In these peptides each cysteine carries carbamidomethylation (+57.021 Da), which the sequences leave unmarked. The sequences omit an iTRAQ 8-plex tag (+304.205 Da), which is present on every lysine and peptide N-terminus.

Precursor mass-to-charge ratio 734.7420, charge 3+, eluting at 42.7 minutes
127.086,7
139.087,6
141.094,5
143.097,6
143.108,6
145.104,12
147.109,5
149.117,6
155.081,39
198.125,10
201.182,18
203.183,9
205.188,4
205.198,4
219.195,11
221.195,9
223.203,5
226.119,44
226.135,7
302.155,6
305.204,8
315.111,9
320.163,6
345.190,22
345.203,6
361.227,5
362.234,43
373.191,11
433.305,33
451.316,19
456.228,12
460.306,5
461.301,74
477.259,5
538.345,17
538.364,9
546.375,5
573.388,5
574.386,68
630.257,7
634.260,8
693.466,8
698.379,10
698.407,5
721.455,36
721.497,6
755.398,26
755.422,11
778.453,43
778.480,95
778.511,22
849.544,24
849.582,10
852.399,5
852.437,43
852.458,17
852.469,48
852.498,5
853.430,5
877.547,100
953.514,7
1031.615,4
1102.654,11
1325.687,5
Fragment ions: 127.086 is internal PG-CO; 155.081 is internal PG; 226.119 is internal PGA; 315.111 is internal PGC; 362.234 is b1; 433.305 is a2; 451.316 is y1; 461.301 is b2; 477.259 is y6^2; 538.345 is y2; 574.386 is b3; 698.379 is y3; 721.455 is b4; 755.398 is y4; 778.480 is b5; 849.544 is a6; 852.458 is y5; 877.547 is b6; 953.514 is y6; 1031.615 is b8; 1102.654 is b9; 1325.687 is y10
Suggested sequence: GVLFGVPGAFTPGCSK (0.99)
Molecular formula: C87[13C]14H160N24[15N]2O26S; Precursor mass error: -3.9 ppm; Explained intensity: 61%; Bonds covered: 14 of 15; Protein match: Peroxiredoxin-5 (A0ABI7YRC6); Location: 33-48; Protein's organism: Felis catus; Order taken from the database: P7-G8

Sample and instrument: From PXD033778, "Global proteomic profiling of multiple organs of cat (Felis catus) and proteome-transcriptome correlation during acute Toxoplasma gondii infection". Sample: Felis catus. Recorded for this sample: time: 7 days post-infection. Proteins were digested with trypsin. Measured on TripleTOF 5600.